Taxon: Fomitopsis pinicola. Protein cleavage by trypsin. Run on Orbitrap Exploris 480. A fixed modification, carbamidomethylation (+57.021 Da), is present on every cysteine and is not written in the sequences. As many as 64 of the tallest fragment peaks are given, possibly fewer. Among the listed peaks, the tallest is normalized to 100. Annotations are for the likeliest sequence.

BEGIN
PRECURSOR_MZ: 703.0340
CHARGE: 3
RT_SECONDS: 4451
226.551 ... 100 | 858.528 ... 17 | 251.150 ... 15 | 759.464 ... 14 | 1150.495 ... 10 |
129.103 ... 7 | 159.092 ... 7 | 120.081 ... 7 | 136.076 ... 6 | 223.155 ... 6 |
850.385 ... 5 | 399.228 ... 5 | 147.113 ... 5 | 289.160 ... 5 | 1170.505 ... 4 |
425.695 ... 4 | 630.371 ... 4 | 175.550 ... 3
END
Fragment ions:
- y8, 858.528
- b2, 251.150
- y7, 759.464
- b10, 1150.495
- y1-H2O, 129.103
- a2, 223.155
- b7, 850.385
- y1, 147.113
- b7^2, 425.695
Candidate peptides:
* HLPVCNEEGNVVGLLDITK (90%)
Bonds covered: 6 of 18
Observed mass: 2106.080 Da
Residues whose order the peaks leave open: H1-L2, P3-E7, E8-N10, G13-T18